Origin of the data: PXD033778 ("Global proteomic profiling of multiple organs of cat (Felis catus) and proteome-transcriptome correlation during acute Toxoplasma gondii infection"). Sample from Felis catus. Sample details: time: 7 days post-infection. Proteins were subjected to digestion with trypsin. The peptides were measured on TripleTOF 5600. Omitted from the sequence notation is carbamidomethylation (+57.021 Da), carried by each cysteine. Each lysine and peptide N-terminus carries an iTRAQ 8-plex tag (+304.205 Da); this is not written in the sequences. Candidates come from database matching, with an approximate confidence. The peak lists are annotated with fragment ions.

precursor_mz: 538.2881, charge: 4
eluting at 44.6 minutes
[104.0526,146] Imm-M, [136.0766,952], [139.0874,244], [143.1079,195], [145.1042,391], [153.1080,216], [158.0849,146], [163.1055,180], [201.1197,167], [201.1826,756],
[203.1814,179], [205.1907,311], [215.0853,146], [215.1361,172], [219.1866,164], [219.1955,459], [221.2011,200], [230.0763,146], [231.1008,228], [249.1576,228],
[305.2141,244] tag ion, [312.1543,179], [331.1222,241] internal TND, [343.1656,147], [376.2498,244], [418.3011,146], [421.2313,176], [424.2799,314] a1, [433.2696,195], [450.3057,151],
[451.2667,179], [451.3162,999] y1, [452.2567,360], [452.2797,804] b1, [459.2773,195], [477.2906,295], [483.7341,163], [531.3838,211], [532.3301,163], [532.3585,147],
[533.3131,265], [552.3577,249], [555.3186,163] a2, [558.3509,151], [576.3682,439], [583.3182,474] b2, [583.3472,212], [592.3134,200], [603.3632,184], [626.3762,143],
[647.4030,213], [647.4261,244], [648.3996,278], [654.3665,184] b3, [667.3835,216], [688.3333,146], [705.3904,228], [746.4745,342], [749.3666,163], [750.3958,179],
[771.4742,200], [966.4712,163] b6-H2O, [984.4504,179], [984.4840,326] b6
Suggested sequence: FMATNDLMTELQK (prob. 90%)
Chemical formula: C80[13C]14H156N22[15N]2O28S2
Monoisotopic mass: 2149.1373 Da
Mass error: -6.5 ppm
Share of listed intensity explained: 24%
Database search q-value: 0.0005
From protein: TATA-binding protein interacting (TIP20) domain-containing protein (CAND1, A0ABI7XIP5)
Taxon: Felis catus
Measured neutral mass: 2149.123 Da
Order taken from the database: T4-D6, L7-Q12